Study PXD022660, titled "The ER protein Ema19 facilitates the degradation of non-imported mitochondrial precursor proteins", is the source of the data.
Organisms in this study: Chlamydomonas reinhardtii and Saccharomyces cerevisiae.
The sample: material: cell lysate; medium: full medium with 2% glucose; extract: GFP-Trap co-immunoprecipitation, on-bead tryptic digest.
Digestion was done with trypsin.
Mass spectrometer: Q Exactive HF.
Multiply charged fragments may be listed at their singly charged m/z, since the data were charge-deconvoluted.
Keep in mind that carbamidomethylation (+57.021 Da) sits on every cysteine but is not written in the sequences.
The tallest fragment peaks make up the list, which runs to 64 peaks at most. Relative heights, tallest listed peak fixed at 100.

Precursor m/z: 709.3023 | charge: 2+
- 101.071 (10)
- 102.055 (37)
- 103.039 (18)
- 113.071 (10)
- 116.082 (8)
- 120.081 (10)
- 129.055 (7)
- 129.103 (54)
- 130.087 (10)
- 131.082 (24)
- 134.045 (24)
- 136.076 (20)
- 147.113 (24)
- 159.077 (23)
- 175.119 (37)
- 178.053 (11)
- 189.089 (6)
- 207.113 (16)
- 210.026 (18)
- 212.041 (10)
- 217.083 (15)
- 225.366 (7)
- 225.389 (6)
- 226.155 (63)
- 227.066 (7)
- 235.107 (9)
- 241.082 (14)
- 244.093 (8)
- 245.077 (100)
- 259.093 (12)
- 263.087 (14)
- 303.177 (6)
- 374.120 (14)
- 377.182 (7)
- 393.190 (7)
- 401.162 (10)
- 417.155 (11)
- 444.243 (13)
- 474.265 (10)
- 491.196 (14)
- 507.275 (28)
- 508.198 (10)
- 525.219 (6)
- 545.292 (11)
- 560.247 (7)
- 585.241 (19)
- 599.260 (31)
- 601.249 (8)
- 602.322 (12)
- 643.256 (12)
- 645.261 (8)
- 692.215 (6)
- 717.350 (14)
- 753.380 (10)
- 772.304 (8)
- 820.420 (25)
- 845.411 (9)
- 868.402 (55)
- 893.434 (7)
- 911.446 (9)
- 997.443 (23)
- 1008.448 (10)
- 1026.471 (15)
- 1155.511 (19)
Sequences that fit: {"GTPKPVDTDDEED": 0.90}
Modifications: none; Formula: C57H88N14O28; Theoretical neutral mass: 1416.5892 Da; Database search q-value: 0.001; Residues the ladder does not order: G1-T2, P3-D9
Annotated peaks: {"imm(E)": 102.055, "a2": 131.082, "y1": 134.045, "b2": 159.077, "y2-H2O": 245.077, "y2": 263.087, "y3-H2O": 374.120, "int PVDTDD": 643.256, "b9-H2O": 893.434, "b9": 911.446, "b10": 1026.471, "b11": 1155.511}